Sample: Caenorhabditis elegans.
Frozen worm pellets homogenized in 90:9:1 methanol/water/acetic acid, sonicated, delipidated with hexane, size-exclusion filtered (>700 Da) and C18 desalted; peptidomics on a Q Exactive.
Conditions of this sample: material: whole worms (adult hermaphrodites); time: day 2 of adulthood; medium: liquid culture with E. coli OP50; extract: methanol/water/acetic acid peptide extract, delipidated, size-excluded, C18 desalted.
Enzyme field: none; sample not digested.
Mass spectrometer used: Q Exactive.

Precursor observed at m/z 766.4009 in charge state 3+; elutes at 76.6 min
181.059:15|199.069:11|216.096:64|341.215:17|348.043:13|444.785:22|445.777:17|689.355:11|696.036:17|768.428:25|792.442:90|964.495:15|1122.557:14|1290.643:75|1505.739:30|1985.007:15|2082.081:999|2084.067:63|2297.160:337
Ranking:
* SQPNFLRFGKASGDPNFLRF-[Amidated], tentative, 60%
Assignments: b2-NH3 at 199.069, b2 at 216.096, y6 at 792.442, y8 at 964.495, y10 at 1122.557, y12-NH3 at 1290.643, b14 at 1505.739, y18 at 2082.081, precursor at 2297.160